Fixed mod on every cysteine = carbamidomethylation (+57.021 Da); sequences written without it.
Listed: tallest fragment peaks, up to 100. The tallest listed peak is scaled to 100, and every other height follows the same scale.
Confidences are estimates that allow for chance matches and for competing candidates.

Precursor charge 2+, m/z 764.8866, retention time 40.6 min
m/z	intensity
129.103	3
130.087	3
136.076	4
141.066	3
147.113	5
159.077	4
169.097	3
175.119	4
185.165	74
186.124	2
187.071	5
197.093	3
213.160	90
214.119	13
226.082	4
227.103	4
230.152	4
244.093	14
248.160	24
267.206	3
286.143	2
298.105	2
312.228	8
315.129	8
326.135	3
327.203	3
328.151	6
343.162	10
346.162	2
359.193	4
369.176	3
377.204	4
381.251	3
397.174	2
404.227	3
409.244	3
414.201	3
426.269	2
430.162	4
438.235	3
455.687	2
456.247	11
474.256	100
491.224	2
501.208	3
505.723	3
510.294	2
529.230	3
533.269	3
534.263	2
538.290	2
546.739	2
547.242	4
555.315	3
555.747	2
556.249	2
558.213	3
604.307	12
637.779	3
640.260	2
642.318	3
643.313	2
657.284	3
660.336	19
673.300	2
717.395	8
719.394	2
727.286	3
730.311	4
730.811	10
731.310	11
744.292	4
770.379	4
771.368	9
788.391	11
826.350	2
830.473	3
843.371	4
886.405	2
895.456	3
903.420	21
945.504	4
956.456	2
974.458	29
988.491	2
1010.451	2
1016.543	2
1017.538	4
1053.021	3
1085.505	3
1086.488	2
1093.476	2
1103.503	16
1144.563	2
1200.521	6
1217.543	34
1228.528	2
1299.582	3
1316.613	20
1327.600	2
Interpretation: VLVNEADQWPETK
Estimated probability: 0.99
Competing matches: none found
Formula: C68H105N17O23
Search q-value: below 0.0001
Protein match: Conserved membrane protein (FRAAL5770, Q0RDR4)
Protein's organism: Frankia alni
Matched peaks:
y4	474.256
b2	213.160
a2	185.165
y10	1217.543
y8	974.458
y2	248.160
y7	903.420
y11	1316.613
y5	660.336
y9	1103.503
int. NE	244.093
int. VN	214.119
y6	788.391
y4-H2O	456.247
int. VNE	343.162
y6-NH3	771.368
int. NEA	315.129
b3	312.228
int. PET	328.151
y10-NH3	1200.521
y1	147.113
y6-H2O	770.379
y3-H2O	359.193
int. NE-H2O	226.082
int. PE	227.103
y3	377.204
y2-H2O	230.152
y5-H2O	642.318
int. LVN	327.203
b4-NH3	409.244
int. ADQW	501.208
b5	555.315
int. VNEA	414.201
y1-H2O	129.103
y11-NH3	1299.582
y1-NH3	130.087
y8-H2O	956.456
b4	426.269
int. VN-CO	186.124
b5-NH3	538.290
y5-NH3	643.313
Looks chimeric with: GEEGEHRDVTYADLLAETQR/3 at m/z 763.69, with y1 175.119, b2 187.071, y3 404.227, y4 533.269, y5 604.307, y7 830.473, y8 945.504, y9 1016.543

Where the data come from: The sample material stems from Frankia alni ACN14a. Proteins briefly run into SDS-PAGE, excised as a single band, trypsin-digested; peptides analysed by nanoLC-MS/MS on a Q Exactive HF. The protein sample was treated with trypsin for digestion.